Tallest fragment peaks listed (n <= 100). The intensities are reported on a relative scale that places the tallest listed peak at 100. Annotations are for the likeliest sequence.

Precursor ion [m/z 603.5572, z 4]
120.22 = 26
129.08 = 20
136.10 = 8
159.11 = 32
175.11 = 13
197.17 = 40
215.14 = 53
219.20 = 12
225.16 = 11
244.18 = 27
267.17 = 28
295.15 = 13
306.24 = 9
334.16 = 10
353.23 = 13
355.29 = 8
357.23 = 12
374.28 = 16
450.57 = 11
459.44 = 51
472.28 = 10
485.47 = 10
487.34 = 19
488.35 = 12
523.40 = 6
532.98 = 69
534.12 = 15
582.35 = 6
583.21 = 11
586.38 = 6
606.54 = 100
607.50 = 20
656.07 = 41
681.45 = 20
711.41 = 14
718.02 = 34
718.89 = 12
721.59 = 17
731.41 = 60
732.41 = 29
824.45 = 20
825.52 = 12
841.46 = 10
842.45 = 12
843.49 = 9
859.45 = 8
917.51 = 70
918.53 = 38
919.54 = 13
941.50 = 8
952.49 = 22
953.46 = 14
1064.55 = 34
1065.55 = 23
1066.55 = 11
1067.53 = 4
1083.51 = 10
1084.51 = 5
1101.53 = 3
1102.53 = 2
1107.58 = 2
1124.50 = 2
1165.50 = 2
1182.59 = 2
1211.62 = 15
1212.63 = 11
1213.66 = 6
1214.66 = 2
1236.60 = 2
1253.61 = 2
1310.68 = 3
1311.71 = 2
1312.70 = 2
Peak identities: y1 +R at 175.11, y3 +KA at 374.28, y4 +I at 487.34, y6 +ED at 731.41, y7 +W at 917.51, y7++ at 459.44, y8 +F at 1064.55, y8++ at 532.98, y9 +F at 1211.62, y9++ at 606.54, y10 +V at 1310.68, y10++ at 656.07, y11++ +M at 721.59, b7 at 842.45, b9 +QM at 1101.53, y3-NH3 at 357.23, b2-H2O at 225.16, b3-H2O at 353.23, b7-H2O at 824.45, b8-H2O at 952.49, b10-H2O at 1182.59, a2 at 215.14, a5 at 586.38, b17++ or b9-H2O at 1083.51, imm. F at 120.22, imm. W at 159.11, y6 isotope at 732.41, b7-H2O isotope at 825.52, y7 isotope at 918.53, y8 isotope at 1065.55, b9 isotope at 1102.53, y9 isotope at 1212.63, y10 isotope at 1311.71
Ranked matches:
* EIQDKLDQMVFFWEDIKAR [0.99]
Modified residues: none
Mass error: +0.2 ppm
Intensity explained: 65%
Bond coverage: 10 of 18
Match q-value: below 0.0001
Organism: Mus musculus
Residues the ladder does not order: E1-D7, E14-D15, K17-A18

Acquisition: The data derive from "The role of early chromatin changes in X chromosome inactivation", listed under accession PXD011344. Sample from Mus musculus. Recorded for this sample: strain: TX1072 female embryonic stem cell line or derived clone; material: embryonic stem cell nuclear extract; extract: anti-FLAG immunoprecipitation, on-bead digest. The protease here was trypsin. Fragment spectra were generated by HCD and measured on Orbitrap Fusion. The fragment scans are low resolution (about ±0.5 m/z).